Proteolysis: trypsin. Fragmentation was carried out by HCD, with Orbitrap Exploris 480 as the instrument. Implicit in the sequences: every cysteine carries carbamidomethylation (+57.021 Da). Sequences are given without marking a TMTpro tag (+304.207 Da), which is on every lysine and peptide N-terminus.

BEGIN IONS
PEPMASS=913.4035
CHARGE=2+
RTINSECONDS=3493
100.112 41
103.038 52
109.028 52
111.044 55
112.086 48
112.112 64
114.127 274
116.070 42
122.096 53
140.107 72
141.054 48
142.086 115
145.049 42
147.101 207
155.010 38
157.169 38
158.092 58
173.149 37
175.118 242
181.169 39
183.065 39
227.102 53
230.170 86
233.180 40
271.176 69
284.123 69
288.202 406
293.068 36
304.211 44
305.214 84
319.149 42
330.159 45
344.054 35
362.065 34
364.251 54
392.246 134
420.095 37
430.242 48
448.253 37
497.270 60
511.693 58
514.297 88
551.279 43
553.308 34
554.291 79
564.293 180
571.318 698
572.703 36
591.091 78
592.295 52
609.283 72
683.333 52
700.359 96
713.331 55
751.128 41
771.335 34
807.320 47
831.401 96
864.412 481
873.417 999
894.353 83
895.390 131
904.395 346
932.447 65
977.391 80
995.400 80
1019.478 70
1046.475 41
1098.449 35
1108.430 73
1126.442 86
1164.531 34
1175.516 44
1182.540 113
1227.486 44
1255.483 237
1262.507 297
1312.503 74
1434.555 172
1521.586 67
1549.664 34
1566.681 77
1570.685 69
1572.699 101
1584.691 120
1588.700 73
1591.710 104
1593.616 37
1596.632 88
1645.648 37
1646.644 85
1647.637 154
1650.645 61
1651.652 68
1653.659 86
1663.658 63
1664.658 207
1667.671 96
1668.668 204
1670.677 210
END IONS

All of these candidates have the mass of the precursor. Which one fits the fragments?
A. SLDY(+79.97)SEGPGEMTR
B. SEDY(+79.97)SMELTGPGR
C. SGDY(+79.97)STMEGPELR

The peptide is SGDY(+79.97)STMEGPELR (C).

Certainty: 0.99
Explained peaks: {"112.09": "immonium R-NH3", "158.09": "y1-NH3", "175.12": "y1", "227.10": "int. PE", "271.18": "y2-NH3", "284.12": "int. EGP", "288.20": "y2", "305.21": "intact tag", "364.25": "a1", "392.25": "b1", "497.27": "y4-NH3", "514.30": "y4", "553.31": "y5-H2O", "554.29": "y5-NH3", "564.29": "b3", "571.32": "y5", "683.33": "y6-NH3", "700.36": "y6", "807.32": "b4", "831.40": "y7", "864.41": "prec-H3PO4++", "894.35": "b5", "904.40": "prec-H2O++", "932.45": "y8", "977.39": "b6-H2O", "995.40": "b6", "1019.48": "y9", "1098.45": "a7", "1108.43": "b7-H2O", "1126.44": "b7", "1227.49": "a8", "1255.48": "b8", "1262.51": "y10", "1312.50": "b9", "1434.56": "y12"}